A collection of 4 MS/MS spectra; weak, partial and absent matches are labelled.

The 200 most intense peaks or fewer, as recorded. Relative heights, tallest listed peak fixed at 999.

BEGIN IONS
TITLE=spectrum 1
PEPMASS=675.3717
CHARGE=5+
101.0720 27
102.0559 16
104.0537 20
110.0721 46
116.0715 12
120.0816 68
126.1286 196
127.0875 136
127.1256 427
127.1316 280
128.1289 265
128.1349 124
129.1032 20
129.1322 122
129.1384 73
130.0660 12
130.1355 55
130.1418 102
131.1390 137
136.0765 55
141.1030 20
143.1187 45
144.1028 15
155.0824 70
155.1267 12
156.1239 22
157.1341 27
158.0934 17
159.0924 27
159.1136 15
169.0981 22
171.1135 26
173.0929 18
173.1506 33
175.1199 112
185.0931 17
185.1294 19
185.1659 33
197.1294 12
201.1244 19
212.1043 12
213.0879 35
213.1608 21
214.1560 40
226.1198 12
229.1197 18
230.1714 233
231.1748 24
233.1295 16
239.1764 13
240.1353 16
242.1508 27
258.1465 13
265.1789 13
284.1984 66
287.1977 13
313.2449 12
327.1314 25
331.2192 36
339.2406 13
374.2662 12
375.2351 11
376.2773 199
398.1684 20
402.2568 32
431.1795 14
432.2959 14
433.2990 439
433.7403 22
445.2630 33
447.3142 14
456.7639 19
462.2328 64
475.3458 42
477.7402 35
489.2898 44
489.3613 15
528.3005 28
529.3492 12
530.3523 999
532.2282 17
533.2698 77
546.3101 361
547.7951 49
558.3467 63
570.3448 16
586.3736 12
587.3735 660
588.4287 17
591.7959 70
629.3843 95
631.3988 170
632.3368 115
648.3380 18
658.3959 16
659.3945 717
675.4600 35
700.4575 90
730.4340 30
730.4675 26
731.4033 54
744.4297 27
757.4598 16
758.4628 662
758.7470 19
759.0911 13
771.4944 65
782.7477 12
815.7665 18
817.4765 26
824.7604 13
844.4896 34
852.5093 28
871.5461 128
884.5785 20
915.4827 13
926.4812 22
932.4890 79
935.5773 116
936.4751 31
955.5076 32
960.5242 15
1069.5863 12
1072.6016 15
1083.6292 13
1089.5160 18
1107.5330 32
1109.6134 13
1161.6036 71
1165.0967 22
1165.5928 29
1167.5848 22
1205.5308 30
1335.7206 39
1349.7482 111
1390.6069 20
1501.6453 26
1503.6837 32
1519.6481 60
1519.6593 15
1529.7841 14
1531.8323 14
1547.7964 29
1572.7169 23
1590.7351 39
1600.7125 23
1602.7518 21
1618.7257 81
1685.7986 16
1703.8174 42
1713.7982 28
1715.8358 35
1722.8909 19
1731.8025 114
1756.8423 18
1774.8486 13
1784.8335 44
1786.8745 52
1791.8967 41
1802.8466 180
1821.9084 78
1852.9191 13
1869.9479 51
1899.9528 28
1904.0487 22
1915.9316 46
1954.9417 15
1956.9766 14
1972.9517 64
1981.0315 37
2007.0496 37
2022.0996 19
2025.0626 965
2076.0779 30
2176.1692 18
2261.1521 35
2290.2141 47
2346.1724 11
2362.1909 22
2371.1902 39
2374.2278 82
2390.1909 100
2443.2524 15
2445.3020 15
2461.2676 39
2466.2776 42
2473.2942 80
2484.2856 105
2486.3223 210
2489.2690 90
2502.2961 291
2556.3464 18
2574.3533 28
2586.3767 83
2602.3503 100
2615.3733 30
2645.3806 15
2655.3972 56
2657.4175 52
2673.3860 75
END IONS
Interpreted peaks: y1 +K[TMT6plex] 376.2773 | y2 +G 433.2990 | y3 +P 530.3523 | y4 +G 587.3735 | y5 +I 700.4575 | y6 +A 771.4944 | y7 +L 884.5785 | y17 2176.1692 | y18 +N 2290.2141 | y20 +PD 2502.2961 | y21 +I 2615.3733 | b1 +[TMT6plex]-T 331.2192 | b2 +A 402.2568 | b3 +S 489.2898 | b4 +G 546.3101 | b5 +I 659.3945 | b6 +V 758.4628 | b7 +I 871.5461 | b9 +PD 1083.6292 | b16 2076.0779 | b18 +QG 2261.1521 | b19 +E 2390.1909 | b20 +V 2489.2690 | b21 +L 2602.3503 | b22 +A 2673.3860 | y4-17 570.3448 | y20-18 2484.2856 | b4-18 528.3005 | b22-18 2655.3972 | a5 631.3988 | a6 730.4675 | a19 2362.1909 | a20 2461.2676 | a21 2574.3533 | a22 2645.3806 | int(GP-28) 127.0875 | int(GI-28) 143.1187 | int(GP) 155.0824 | int(LA-28) 157.1341 | int(GI) 171.1135 | int(PD-28) 185.0931 | int(LA) 185.1294 | int(IV-28) 185.1659 | int(EV-28) 201.1244 | int(GPG) 212.1043 | int(PD) 213.0879 | int(IV) 213.1608 | int(EV) 229.1197 | int(SGI-18) 240.1353 | int(AIG) 242.1508 | int(SGI) 258.1465 | int(VLA) 284.1984 | int(PDN) 327.1314 | int(PDNA) 398.1684 | imm Q 101.0720 | imm E 102.0559 | cleaved tag 230.1714 | reporter 126.1286 | reporter 127.1256 | reporter 127.1316 | reporter 128.1289 | reporter 128.1349 | reporter 129.1322 | reporter 129.1384 | reporter 130.1355 | reporter 130.1418 | reporter 131.1390 | cleaved tag M+1 231.1748
Sequences that fit: {"[TMT6plex]-TASGIVIPDNAAEK[TMT6plex]PDQGEVLAIGPGK[TMT6plex] with a calcium ion in place of two protons (+37.947 Da); the site is not settled": 0.90}
Source protein: Co-chaperonin GroES (groES, Q0KDR8)
Residues: 21-47
Species: Cupriavidus necator
Observed mass: 3371.822 Da

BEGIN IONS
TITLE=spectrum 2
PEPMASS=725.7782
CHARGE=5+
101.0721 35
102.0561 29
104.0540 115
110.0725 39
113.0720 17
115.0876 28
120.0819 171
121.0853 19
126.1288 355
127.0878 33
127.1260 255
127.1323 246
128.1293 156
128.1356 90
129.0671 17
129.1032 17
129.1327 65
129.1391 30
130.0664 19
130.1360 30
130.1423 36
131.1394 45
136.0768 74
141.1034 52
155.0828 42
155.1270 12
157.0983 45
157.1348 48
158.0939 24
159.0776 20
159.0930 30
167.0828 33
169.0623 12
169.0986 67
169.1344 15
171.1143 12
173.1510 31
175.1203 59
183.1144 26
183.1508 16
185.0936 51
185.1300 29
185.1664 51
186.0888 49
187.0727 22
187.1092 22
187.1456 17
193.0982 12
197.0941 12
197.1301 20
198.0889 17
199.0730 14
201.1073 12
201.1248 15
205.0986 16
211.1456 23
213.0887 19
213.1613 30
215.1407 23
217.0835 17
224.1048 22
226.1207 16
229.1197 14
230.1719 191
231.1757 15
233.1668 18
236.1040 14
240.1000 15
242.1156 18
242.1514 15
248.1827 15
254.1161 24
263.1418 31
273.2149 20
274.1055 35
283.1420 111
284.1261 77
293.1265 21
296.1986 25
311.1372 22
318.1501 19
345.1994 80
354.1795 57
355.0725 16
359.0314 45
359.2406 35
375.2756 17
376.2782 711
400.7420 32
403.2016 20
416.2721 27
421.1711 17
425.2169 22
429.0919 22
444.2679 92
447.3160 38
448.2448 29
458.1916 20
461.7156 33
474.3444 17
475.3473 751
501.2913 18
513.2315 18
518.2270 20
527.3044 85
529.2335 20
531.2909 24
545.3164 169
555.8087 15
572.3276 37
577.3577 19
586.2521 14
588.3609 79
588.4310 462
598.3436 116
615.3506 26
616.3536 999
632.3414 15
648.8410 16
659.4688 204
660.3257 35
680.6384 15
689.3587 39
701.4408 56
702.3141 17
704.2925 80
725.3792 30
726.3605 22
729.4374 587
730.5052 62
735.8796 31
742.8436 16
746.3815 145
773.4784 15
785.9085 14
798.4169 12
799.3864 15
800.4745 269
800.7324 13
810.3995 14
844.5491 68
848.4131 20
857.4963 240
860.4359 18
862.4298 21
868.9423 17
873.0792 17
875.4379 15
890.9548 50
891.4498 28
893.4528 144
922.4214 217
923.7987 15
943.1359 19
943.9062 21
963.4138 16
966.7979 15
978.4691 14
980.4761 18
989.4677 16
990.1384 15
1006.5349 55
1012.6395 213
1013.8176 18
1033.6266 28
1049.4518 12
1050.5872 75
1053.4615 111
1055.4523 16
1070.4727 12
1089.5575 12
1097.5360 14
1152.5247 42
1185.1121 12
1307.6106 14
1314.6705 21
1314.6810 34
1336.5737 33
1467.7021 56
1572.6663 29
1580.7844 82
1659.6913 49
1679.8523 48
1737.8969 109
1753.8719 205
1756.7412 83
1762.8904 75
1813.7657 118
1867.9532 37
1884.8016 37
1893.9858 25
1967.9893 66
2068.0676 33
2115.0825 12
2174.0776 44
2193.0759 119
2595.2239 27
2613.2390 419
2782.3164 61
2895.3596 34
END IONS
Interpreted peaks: y1 +K[TMT6plex] 376.2782 | y2 +V 475.3473 | y3 +L 588.4310 | y4 +A 659.4688 | y5 +A 730.5052 | y6 +N 844.5491 | y8 +PA 1012.6395 | y15 1753.8719 | b1 +[TMT6plex]-D 345.1994 | b2 +V 444.2679 | b3 +T 545.3164 | b4 +A 616.3536 | b5 +I 729.4374 | b6 +A 800.4745 | b7 +G 857.4963 | b12 1314.6810 | b20 2193.0759 | b24 2613.2390 | b27 +PAN 2895.3596 | b3-18 527.3044 | b4-18 598.3436 | b24-18 2595.2239 | a2 416.2721 | a4 588.3609 | a5 701.4408 | int(AG-28) 101.0721 | int(GP-28) 127.0878 | int(AG) 129.0671 | int(PA-28) 141.1034 | int(GP) 155.0828 | int(PS-28) 157.0983 | int(AI-28) 157.1348 | int(AN-28) 158.0939 | int(SA) 159.0776 | int(PS-18) 167.0828 | int(EG-18) 169.0623 | int(PA) 169.0986 | int(VT-18) 183.1144 | int(LP-28) 183.1508 | int(PS) 185.0936 | int(AI) 185.1300 | int(LV-28) 185.1664 | int(AN) 186.0888 | int(EG) 187.0727 | int(TL-28) 187.1456 | int(TL-18) 197.1301 | int(SE-18) 199.0730 | int(VT) 201.1248 | int(LP) 211.1456 | int(DP) 213.0887 | int(LV) 213.1613 | int(TL) 215.1407 | int(SE) 217.0835 | int(GPS-18) 224.1048 | int(AGP) 226.1207 | int(GPS) 242.1156 | int(IAG) 242.1514 | int(SEG) 274.1055 | int(PAN) 283.1420 | int(ADP) 284.1261 | int(PANA) 354.1795 | int(FSAD) 421.1711 | int(PANAA) 425.2169 | int(PSSEG) 458.1916 | imm E 102.0561 | imm M 104.0540 | imm F 120.0819 | cleaved tag 230.1719 | reporter 126.1288 | reporter 127.1260 | reporter 127.1323 | reporter 128.1293 | reporter 128.1356 | reporter 129.1327 | reporter 129.1391 | reporter 130.1360 | reporter 130.1423 | reporter 131.1394 | imm F M+1 121.0853 | cleaved tag M+1 231.1757
Sequences that fit: {"[TMT6plex]-DVTAIAGPSSEGMLVTLPADFSADPANAALVK[TMT6plex] and a potassium ion in place of a proton (+37.956 Da), position not fixed by the fragments": 0.90}
Source protein: ABC-type transporter, periplasmic component: HAAT family (livK1, Q0K8G3)
Residues: 257-288
Species: Cupriavidus necator
Observed mass: 3623.855 Da

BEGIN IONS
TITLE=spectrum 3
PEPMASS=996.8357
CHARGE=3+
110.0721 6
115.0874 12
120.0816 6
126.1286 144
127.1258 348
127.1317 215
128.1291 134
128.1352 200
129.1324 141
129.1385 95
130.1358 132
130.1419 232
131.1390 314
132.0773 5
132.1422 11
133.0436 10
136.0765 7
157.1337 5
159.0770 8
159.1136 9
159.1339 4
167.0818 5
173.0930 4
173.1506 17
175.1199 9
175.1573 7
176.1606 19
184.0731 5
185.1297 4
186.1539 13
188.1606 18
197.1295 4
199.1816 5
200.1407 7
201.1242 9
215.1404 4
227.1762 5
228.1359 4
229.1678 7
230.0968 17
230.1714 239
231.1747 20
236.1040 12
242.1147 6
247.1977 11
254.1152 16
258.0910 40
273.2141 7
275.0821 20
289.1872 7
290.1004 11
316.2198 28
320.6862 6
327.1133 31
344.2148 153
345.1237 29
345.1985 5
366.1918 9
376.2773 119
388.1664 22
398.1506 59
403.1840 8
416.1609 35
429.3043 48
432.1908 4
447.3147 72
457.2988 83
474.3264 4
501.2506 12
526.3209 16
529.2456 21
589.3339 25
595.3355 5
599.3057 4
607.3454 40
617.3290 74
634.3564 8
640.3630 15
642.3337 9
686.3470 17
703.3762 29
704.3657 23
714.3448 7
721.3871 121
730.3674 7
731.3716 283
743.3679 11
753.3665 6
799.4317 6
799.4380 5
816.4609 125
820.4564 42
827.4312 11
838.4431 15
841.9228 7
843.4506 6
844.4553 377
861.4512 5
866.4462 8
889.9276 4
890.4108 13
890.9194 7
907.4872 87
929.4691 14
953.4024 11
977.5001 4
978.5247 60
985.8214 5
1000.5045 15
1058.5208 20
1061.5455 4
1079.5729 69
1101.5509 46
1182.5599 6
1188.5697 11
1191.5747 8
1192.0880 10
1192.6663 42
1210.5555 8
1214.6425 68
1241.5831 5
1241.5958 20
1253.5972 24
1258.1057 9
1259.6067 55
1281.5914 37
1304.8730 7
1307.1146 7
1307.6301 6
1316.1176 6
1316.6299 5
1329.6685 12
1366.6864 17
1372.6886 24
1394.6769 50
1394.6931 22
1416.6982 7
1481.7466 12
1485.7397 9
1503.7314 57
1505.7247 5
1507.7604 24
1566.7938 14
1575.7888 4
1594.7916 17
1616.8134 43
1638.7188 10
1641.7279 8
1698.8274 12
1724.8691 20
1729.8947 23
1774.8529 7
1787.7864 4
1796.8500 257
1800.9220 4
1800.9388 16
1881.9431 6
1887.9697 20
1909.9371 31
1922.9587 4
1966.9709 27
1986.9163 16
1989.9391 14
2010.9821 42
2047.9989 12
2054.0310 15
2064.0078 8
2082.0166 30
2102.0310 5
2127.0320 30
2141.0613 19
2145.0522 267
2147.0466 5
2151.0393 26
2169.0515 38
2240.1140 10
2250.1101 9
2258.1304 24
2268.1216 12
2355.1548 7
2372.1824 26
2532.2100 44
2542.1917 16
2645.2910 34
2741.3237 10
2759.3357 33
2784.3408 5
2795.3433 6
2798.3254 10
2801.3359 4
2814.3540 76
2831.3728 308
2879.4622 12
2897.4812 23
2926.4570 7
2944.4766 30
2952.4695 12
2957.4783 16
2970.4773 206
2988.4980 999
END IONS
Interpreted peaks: no assignments
Sequences that fit: none found
Observed mass: 2987.485 Da

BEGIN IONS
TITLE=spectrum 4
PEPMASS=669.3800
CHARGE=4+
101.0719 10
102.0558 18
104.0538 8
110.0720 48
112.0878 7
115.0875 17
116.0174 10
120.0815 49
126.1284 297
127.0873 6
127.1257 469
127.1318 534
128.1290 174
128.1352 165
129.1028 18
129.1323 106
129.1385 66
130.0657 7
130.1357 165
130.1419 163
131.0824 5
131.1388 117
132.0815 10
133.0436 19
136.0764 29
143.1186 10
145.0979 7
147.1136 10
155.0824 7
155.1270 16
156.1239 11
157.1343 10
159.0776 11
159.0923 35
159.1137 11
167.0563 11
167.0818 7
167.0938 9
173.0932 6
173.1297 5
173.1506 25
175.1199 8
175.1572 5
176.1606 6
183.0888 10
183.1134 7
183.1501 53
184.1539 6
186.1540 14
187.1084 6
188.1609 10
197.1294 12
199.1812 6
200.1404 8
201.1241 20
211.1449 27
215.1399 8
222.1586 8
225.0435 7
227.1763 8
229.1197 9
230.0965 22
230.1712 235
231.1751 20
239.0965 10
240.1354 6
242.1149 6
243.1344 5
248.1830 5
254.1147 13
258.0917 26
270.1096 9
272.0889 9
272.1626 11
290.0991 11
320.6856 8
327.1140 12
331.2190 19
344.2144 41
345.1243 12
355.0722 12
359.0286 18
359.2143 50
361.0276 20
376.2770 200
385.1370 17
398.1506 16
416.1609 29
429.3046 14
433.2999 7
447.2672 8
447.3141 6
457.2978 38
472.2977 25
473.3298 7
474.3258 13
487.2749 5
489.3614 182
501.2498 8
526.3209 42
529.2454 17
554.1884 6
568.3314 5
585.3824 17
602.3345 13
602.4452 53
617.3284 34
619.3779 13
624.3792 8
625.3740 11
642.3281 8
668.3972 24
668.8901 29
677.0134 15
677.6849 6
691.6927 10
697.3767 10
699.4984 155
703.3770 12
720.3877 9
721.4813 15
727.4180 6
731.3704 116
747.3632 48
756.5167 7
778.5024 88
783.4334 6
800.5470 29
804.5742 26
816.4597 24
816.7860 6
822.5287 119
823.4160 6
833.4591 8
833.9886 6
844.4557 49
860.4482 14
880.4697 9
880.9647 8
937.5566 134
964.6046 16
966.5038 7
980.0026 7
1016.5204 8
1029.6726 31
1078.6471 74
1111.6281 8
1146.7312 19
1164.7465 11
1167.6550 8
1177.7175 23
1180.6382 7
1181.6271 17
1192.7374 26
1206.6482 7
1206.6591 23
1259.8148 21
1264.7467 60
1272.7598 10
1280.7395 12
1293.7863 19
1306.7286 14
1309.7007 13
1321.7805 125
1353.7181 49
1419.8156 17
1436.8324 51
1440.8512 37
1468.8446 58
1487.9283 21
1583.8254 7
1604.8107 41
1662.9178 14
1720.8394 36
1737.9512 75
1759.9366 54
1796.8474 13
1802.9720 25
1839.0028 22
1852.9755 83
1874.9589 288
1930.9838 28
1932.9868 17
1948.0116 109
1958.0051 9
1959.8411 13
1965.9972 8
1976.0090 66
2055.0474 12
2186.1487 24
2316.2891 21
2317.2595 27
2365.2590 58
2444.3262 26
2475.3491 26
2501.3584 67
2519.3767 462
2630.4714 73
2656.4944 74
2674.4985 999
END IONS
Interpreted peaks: y1 +K[TMT6plex] 376.2770 | y2 +I 489.3614 | y3 +I 602.4452 | y4 +P 699.4984 | y5 +T 800.5470 | y9 1206.6591 | y10 +F 1353.7181 | y12^2+ +YE 823.4160 | y14^3+ +SK[TMT6plex] 697.3767 | y16 +LL 2316.2891 | b1 +[TMT6plex]-E 359.2143 | b2 +L 472.2977 | b3 +L 585.3824 | b5 +SK[TMT6plex] 1029.6726 | b6 +Y 1192.7374 | b7 +E 1321.7805 | b8 +F 1468.8446 | b11 +PGD[Cation:Na] 1759.9366 | b11^2+ 880.4697 | b12 +D 1874.9589 | b13 +T 1976.0090 | b15 +PI 2186.1487 | b13-18 1958.0051 | b13-17^2+ 980.0026 | b14-18 2055.0474 | a1 331.2190 | a6 1164.7465 | a7 1293.7863 | a8 1440.8512 | a13 1948.0116 | precursor 2674.4985 | imm E 102.0558 | imm F 120.0815 | imm Y 136.0764 | cleaved tag 230.1712 | reporter 126.1284 | reporter 127.1257 | reporter 127.1318 | reporter 128.1290 | reporter 128.1352 | reporter 129.1323 | reporter 129.1385 | reporter 130.1357 | reporter 130.1419 | reporter 131.1388 | cleaved tag M+1 231.1751 | b11^2+ M+1 880.9647
Sequences that fit: {"[TMT6plex]-ELLSK[TMT6plex]YEFPGDDTPIIK[TMT6plex] with a sodium ion in place of a proton (+21.982 Da) (unlocalised)": 0.90}
Source protein: Elongation factor Tu (tuf1, Q0K5Z9)
Residues: 156-172
Species: Cupriavidus necator
Observed mass: 2673.491 Da

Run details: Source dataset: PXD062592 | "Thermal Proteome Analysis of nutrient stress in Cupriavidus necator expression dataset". Source organism: Cupriavidus necator H16. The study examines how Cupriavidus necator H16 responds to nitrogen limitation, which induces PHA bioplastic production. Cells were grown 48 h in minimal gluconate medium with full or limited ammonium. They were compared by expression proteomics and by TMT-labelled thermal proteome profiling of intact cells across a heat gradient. Enzyme: trypsin. The experiment used Q Exactive as its mass spectrometer. Fragment peaks have been charge-reduced to 1+ wherever their charge could be determined.